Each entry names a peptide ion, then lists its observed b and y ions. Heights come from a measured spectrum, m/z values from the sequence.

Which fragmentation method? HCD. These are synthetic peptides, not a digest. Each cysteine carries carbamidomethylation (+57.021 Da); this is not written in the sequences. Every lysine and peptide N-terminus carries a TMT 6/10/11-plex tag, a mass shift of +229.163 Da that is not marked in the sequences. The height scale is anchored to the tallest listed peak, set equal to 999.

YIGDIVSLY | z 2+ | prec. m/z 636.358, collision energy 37
182.081 / 70 <y1>
295.165 / 40 <y2>
393.234 / 70 <b1>
506.318 / 70 <b2>
563.339 / 40 <b3>
678.366 / 999 <b4>
791.450 / 549 <b5>
890.518 / 130 <b6>
977.551 / 100 <b7>

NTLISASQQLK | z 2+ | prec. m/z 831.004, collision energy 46
344.213 / 739 <b1>
376.276 / 410 <y1>
445.261 / 999 <b2>
489.360 / 200 <y2>
558.345 / 759 <b3>
617.418 / 60 <y3>
671.429 / 340 <b4>
745.477 / 20 <y4>
758.461 / 190 <b5>
829.498 / 60 <b6>
832.509 / 50 <y5>
903.546 / 20 <y6>
916.530 / 60 <b7>
990.578 / 30 <y7>
1044.589 / 20 <b8>

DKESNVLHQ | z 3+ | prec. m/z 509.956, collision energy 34
147.076 / 180 <y1>
284.135 / 210 <y2>
345.197 / 30 <b1>
351.731 / 10 <b2++>
397.219 / 10 <y3>
416.252 / 40 <b3++>
459.768 / 40 <b4++>
516.790 / 699 <b5++>
566.324 / 999 <b6++>
622.866 / 789 <b7++>
691.396 / 40 <b8++>
1032.573 / 10 <b5>
1131.641 / 20 <b6>
1244.725 / 20 <b7>